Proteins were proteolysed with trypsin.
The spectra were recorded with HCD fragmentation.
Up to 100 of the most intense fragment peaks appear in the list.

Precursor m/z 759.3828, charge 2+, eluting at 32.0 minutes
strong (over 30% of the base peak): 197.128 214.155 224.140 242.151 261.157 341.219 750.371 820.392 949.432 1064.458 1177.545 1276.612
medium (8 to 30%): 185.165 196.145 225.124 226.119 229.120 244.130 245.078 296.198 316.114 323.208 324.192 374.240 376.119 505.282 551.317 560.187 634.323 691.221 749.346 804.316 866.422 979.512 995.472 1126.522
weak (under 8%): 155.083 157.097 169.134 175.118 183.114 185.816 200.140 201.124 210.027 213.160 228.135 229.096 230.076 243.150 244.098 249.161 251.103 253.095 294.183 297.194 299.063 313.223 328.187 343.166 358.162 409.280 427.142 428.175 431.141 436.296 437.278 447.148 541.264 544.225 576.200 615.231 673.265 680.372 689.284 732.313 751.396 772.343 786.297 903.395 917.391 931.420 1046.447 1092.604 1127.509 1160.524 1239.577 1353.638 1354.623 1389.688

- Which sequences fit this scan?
  QLVIDEADEMLNK, secure, 99%

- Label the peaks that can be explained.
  [(185.165, "int(LV-CO)"), (200.140, "int(LN-CO)"), (201.124, "int(ID-CO)"), (213.160, "int(LV)"), (214.155, "a2+"), (224.140, "b2-H2O+"), (225.124, "b2-NH3+"), (228.135, "int(LN)"), (229.120, "int(ID)"), (242.151, "b2+"), (244.130, "y2-NH3+"), (245.078, "int(DE)"), (261.157, "y2+"), (313.223, "a3+"), (316.114, "int(DEA)"), (323.208, "b3-H2O+"), (324.192, "b3-NH3+"), (328.187, "int(VID)"), (341.219, "b3+"), (358.162, "int(IDE)"), (374.240, "y3+"), (376.119, "int(DEM)"), (431.141, "int(DEAD)"), (436.296, "b4-H2O+"), (437.278, "b4-NH3+"), (505.282, "y4+"), (551.317, "b5-H2O+"), (634.323, "y5+"), (749.346, "y6+"), (750.371, "precursor-H2O++"), (751.396, "b7-H2O+"), (820.392, "y7+"), (866.422, "b8-H2O+"), (931.420, "y8-H2O+"), (949.432, "y8+"), (995.472, "b9-H2O+"), (1046.447, "y9-H2O+"), (1064.458, "y9+"), (1160.524, "y10-NH3+"), (1177.545, "y10+"), (1276.612, "y11+"), (1353.638, "b12-H2O+"), (1354.623, "b12-NH3+"), (1389.688, "y12+")]